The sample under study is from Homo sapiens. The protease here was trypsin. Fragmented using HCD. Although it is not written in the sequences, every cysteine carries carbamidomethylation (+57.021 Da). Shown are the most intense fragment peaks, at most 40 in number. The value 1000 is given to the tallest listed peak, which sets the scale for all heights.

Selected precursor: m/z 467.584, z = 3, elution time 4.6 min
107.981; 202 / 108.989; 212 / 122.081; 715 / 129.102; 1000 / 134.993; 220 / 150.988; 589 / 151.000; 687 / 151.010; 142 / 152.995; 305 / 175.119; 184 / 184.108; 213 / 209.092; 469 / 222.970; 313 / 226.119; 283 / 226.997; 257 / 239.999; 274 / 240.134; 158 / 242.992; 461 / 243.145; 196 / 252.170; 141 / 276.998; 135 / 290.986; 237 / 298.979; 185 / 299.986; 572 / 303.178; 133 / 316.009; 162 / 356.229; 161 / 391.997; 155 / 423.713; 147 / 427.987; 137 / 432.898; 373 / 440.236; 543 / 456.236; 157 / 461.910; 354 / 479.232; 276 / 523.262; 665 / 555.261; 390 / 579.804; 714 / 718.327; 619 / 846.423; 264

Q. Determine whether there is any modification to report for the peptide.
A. No, there is none to report.

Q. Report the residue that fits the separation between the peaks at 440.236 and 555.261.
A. The interval measures 115.025 and matches aspartate (D), residue mass 115.027.

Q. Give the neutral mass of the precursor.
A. 1399.730 Da [(m/z − 1.00728) × 3].

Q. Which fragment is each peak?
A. 175.12 [y1] | 303.18 [y2] | 440.24 [y3] | 555.26 [y4] | 718.33 [y5] | 846.42 [y6] | 423.71 [y6^2+] | 523.26 [y8^2+] | 579.80 [y9^2+] | 243.15 [b2] | 356.23 [b3] | 479.23 [y7-17^2+] | 226.12 [b2-17] | 461.91 [p-17^3+]

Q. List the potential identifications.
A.
* NKLAQKYDHQR - almost certain

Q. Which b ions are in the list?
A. b2 and b3.